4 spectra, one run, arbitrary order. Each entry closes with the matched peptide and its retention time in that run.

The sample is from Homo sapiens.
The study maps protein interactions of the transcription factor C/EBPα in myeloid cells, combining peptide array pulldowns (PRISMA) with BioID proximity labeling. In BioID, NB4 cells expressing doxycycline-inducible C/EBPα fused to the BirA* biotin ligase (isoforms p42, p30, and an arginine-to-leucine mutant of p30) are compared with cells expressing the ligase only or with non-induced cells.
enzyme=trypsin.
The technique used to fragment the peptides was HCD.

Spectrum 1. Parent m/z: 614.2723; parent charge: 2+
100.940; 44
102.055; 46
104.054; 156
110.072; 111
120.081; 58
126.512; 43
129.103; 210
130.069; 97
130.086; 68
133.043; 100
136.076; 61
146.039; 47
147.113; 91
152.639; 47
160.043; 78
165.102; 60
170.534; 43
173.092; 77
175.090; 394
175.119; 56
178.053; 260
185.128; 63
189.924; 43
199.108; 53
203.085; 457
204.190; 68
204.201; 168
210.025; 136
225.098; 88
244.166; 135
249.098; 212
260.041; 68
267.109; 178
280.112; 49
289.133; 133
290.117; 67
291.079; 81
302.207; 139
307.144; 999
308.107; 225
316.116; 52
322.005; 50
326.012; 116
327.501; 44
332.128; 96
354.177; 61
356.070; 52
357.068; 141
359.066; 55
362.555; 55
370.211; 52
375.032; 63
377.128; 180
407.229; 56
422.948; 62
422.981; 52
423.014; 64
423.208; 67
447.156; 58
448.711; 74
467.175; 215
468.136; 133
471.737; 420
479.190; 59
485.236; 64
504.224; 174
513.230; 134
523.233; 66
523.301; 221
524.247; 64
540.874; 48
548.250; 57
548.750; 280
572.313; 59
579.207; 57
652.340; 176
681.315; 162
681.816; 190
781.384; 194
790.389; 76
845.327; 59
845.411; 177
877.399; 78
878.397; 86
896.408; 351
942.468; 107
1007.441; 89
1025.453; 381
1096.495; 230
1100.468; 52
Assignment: MAEDEEGYRK
Assignment confidence: high
Annotated peaks: 102.055 is imm E, 104.054 is imm M, 129.103 is y1-H2O, 130.086 is y1-NH3, 136.076 is imm Y, 147.113 is y1, 175.090 is a2, 203.085 is b2, 316.116 is int(AED), 332.128 is b3, 447.156 is b4, 448.711 is y7++, 504.224 is y8-H2O++, 513.230 is y8++, 523.301 is y4, 548.750 is y9++, 652.340 is y5, 781.384 is y6, 878.397 is y7-H2O, 896.408 is y7, 1007.441 is y8-H2O, 1025.453 is y8, 1096.495 is y9
Elution time: 22.1 minutes

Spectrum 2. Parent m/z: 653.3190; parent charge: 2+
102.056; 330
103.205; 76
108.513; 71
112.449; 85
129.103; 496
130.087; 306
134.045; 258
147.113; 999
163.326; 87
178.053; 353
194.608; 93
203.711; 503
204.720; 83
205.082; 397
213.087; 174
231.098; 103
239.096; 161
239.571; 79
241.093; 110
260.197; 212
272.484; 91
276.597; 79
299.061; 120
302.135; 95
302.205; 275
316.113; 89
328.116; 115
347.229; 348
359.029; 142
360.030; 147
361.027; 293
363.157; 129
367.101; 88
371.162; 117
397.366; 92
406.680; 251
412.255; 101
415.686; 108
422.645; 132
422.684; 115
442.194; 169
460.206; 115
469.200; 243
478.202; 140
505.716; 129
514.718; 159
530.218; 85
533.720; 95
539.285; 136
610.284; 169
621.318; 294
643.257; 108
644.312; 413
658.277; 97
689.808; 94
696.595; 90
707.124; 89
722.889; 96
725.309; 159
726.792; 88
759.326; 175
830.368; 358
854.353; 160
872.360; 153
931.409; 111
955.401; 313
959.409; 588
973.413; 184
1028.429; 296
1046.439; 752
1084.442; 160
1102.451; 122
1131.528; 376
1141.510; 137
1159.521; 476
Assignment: RDEEQTAESIK
Assignment confidence: high
Annotated peaks: 102.056 is imm E, 129.103 is y1-H2O, 130.087 is y1-NH3, 147.113 is y1, 260.197 is y2, 302.135 is int(TAE), 347.229 is y3, 371.162 is b6-H2O++, 406.680 is b7-H2O++, 415.686 is b7++, 514.718 is b9-H2O++, 530.218 is b4, 644.312 is parent-H2O++, 658.277 is b5, 759.326 is b6, 830.368 is b7, 931.409 is a8, 959.409 is b8, 1028.429 is b9-H2O, 1046.439 is b9, 1131.528 is y10-H2O, 1141.510 is b10-H2O, 1159.521 is b10
Elution time: 14.3 minutes

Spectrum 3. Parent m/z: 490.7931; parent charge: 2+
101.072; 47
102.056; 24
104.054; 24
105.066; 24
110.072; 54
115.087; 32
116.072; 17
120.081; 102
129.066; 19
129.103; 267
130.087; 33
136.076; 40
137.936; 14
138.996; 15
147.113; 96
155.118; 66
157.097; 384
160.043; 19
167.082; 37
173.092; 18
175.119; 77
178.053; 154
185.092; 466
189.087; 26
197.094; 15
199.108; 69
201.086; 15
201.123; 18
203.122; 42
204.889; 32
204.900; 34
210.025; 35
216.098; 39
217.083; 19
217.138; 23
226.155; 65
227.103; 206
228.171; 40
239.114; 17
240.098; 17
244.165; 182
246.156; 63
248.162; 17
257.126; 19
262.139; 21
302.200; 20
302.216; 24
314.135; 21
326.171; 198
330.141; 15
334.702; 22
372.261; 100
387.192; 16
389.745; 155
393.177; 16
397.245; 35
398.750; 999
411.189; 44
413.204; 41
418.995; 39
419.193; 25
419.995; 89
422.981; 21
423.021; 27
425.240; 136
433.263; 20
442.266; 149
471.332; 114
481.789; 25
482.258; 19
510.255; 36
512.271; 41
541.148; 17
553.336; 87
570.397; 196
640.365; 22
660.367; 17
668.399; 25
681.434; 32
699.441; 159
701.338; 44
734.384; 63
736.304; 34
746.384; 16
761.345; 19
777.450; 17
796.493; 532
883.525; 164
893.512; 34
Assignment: PSPEVVKPK
Assignment confidence: high
Annotated peaks: 102.056 is imm E, 129.103 is y1-H2O, 130.087 is y1-NH3, 147.113 is y1, 157.097 is a2, 167.082 is b2-H2O, 185.092 is b2, 199.108 is int(PE-CO), 226.155 is y2-H2O, 227.103 is int(PE), 228.171 is int(VK), 244.165 is y2, 314.135 is int(SPE), 326.171 is int(PEV), 372.261 is y3, 389.745 is y7-H2O++, 393.177 is b4-H2O, 398.750 is y7++, 411.189 is b4, 413.204 is int(SPEV), 425.240 is int(PEVV), 433.263 is y8-H2O++, 442.266 is y8++, 471.332 is y4, 481.789 is parent-H2O++, 482.258 is a5, 510.255 is b5, 553.336 is int(PEVVK), 570.397 is y5, 681.434 is y6-H2O, 699.441 is y6, 796.493 is y7, 883.525 is y8
Elution time: 17.0 minutes

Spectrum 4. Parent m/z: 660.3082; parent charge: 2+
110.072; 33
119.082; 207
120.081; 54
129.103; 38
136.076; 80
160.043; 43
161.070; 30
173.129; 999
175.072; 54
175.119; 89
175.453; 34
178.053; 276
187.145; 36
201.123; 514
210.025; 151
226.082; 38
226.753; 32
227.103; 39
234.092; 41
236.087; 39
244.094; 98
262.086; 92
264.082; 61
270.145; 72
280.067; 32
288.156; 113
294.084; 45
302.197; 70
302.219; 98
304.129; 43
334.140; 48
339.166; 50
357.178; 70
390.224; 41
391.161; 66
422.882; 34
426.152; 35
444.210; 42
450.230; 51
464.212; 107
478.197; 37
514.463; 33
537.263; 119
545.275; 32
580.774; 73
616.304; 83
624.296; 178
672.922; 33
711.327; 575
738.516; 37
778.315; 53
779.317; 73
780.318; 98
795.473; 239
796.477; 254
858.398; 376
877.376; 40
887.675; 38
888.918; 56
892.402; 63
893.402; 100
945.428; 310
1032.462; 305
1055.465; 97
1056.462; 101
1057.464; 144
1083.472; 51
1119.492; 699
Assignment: SLSSSFSSSSSTR
Assignment confidence: high
Annotated peaks: 120.081 is imm F, 173.129 is a2, 175.072 is int(SS), 175.119 is y1, 201.123 is b2, 270.145 is b3-H2O, 288.156 is b3, 357.178 is b4-H2O, 444.210 is b5-H2O, 450.230 is y4, 464.212 is y9-H2O++, 537.263 is y5, 624.296 is y6, 711.327 is y7, 858.398 is y8, 945.428 is y9, 1032.462 is y10, 1119.492 is y11
Elution time: 25.9 minutes